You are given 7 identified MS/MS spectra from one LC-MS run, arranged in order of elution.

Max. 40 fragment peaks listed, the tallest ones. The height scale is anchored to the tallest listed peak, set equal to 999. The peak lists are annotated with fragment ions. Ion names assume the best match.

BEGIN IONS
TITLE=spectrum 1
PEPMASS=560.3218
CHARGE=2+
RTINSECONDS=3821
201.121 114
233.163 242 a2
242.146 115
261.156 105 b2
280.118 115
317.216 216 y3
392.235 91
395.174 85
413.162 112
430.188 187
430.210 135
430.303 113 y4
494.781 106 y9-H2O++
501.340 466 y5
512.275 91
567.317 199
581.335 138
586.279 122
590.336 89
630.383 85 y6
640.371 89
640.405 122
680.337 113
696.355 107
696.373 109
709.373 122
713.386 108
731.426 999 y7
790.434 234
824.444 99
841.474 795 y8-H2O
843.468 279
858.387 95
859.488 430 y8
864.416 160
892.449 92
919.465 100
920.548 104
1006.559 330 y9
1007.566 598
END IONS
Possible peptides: {"IFQTEAIGLK": "99%"}
Mods: none | Molecular formula: C52H86N12O15 | Observed mass: 1118.629 Da

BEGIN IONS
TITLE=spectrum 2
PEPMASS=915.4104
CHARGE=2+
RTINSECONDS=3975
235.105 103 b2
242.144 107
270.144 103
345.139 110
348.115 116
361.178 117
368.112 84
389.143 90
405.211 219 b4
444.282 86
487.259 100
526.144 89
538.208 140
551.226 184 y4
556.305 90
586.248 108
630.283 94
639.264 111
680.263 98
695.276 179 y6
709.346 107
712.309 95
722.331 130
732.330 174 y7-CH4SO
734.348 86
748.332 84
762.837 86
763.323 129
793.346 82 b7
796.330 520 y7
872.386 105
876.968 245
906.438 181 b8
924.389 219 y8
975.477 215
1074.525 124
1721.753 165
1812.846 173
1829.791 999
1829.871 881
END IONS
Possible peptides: {"AYLGIDC[Carbamidomethyl]LQTGSNDM[Oxidation]R": "90%"}
Mods: carbamidomethylation on C7 and oxidation on M15 | Molecular formula: C74H120N22O28S2 | Observed mass: 1828.806 Da

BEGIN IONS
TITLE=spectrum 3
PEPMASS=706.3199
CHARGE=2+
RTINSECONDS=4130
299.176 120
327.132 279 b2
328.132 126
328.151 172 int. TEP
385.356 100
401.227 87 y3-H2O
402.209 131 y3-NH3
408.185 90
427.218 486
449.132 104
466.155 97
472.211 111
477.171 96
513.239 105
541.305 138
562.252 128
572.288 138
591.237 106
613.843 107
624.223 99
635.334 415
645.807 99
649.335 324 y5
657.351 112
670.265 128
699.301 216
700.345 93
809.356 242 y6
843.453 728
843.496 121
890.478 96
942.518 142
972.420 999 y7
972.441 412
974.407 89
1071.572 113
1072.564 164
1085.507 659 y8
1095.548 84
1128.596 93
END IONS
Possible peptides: {"YYIYC[Carbamidomethyl]TEPFR": "90%"}
Mods: carbamidomethylation on C5 | Molecular formula: C67H90N14O18S | Observed mass: 1410.625 Da

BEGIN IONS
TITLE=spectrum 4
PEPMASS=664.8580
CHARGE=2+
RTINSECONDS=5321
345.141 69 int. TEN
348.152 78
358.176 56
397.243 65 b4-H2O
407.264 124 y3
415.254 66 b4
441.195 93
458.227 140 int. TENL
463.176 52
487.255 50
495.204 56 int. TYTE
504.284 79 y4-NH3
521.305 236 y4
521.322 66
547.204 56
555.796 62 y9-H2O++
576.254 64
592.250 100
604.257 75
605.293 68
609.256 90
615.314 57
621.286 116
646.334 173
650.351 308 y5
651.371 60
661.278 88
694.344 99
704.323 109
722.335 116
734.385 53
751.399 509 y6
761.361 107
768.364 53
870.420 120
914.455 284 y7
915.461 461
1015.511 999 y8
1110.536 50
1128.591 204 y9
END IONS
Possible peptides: {"SLITYTENLFK": "99%"}
Mods: none | Molecular formula: C62H97N13O19 | Observed mass: 1327.701 Da

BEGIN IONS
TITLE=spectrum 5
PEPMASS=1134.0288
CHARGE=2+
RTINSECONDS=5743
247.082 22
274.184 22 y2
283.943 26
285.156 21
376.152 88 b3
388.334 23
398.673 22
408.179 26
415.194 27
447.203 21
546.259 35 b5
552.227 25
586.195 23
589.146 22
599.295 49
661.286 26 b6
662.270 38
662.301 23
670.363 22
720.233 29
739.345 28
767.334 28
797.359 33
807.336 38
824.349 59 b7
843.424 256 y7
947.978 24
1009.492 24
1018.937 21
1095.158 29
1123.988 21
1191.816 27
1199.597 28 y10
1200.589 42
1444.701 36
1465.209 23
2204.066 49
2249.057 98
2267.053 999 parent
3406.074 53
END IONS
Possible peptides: {"M[Oxidation]DIGIDYPFDQLPDEDIVR": "90%"}
Mods: oxidation on M1 | Molecular formula: C100H151N23O35S | Observed mass: 2266.043 Da

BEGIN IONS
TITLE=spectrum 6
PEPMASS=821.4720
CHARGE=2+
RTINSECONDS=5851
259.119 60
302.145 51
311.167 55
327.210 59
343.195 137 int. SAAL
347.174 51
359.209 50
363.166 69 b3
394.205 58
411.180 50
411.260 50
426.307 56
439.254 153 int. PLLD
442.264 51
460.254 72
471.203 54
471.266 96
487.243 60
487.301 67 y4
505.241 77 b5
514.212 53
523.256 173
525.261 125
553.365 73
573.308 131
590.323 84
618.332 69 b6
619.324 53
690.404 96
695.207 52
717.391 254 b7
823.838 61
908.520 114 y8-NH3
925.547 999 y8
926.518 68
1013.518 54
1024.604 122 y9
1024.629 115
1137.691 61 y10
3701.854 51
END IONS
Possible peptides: {"FQSAALVPLLDLAQR": "90%"}
Mods: none | Molecular formula: C75H124N20O21 | Observed mass: 1640.929 Da

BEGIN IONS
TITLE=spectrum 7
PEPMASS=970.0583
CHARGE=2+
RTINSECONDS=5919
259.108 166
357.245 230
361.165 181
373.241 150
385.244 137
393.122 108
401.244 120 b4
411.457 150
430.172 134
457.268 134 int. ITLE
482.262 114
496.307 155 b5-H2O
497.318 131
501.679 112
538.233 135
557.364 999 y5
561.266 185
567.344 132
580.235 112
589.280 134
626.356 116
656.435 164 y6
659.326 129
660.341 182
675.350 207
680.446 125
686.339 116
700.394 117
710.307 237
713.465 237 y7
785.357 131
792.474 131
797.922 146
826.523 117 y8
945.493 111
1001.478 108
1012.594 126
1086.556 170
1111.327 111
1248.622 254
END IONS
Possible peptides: {"SVITLEQNDLLGVPSILK": "90%"}
Mods: none | Molecular formula: C87H151N21O28 | Observed mass: 1938.102 Da

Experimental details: Source species: Schizosaccharomyces pombe 927. Recorded for this sample: material: mitochondria; extract: anti-cMyc immunoprecipitate. The digestion used trypsin. Instrument: timsTOF Pro.